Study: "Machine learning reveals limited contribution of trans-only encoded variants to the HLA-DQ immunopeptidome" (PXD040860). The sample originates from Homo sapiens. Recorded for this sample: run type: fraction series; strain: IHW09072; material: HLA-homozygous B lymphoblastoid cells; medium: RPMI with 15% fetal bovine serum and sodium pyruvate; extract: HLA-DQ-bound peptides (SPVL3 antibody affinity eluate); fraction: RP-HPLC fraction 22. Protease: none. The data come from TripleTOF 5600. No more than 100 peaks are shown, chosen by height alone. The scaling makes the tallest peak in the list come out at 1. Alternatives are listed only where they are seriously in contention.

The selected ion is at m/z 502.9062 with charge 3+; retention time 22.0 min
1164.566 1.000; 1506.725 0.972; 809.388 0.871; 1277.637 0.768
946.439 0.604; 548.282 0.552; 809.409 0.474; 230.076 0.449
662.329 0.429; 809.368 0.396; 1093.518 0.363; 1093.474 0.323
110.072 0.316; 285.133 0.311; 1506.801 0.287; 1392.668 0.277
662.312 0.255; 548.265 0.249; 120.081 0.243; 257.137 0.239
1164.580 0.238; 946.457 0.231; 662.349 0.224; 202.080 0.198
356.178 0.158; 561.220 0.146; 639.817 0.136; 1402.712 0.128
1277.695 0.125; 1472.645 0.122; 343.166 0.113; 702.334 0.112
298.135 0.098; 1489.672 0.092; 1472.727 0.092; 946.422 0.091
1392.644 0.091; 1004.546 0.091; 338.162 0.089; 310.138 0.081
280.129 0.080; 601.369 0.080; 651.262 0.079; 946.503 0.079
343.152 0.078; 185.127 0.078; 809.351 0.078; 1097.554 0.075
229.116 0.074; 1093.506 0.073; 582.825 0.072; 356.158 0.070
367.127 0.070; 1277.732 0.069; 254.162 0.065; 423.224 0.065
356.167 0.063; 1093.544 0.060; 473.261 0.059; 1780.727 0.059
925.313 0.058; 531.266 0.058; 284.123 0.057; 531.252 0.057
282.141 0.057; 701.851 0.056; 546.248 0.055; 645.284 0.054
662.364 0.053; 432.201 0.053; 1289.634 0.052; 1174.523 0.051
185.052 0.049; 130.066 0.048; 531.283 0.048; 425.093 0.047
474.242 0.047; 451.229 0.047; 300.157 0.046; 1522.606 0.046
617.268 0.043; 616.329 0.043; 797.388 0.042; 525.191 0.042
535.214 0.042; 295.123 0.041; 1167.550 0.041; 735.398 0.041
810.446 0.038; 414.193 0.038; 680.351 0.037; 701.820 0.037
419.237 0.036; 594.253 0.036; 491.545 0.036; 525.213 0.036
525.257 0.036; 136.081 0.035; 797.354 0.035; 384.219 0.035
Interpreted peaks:
- y2+ +FE, 295.123
- y3+ +R, 451.229
- y4+ +P, 548.282
- y5+ +N, 662.329
- y6+ +F, 809.388
- y7+ +H, 946.457
- y8+ +F, 1093.518
- y9+ +A, 1164.566
- y10+ +I, 1277.637
- y11+ +D, 1392.668
- b2+ +ND, 230.076
- b3+ +I, 343.166
- b4+ +A, 414.193
- y4-NH3+, 531.252
- a2+, 202.080
- int DIA, 300.157
- int FHF, 432.201
- int FHFN, 546.248
- H immonium, 110.072
- F immonium, 120.081
Peptide matches: {"NDIAFHFNPRFE": 0.99}
Elemental formula: C70H95N19O19; Monoisotopic mass: 1505.7052 Da; Bonds covered: 10 of 11; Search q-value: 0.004